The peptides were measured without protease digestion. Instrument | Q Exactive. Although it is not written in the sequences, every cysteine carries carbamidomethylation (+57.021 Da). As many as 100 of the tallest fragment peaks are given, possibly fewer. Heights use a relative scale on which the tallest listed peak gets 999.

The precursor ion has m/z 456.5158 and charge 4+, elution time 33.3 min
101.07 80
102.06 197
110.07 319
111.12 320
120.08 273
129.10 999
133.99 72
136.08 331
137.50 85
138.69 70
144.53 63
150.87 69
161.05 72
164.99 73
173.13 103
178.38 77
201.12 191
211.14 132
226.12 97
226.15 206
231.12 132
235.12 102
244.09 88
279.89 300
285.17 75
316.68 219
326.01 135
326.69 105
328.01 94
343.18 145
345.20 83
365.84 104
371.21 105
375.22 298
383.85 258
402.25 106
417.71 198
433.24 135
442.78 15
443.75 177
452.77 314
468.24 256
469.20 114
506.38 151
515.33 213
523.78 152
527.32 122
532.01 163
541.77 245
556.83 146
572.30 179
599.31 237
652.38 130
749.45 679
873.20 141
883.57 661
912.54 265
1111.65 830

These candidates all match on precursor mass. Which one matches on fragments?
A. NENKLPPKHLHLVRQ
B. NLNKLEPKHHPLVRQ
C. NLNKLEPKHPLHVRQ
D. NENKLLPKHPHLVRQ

Option: D; peptide: NENKLLPKHPHLVRQ. Totals of matched b and y ions: 7 for A, 7 for B, 8 for C and 12 for D.

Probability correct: 99%
Matched peaks:
mz,ion
101.07,imm Q
102.06,imm E
110.07,imm H
244.09,b2
285.17,y2-H2O
326.69,y5++
371.21,y9+++
375.22,y6++
402.25,y3
443.75,y7++
469.20,b4-NH3
515.33,y4
527.32,y13+++
599.31,b5
652.38,y5
749.45,y6
1111.65,y9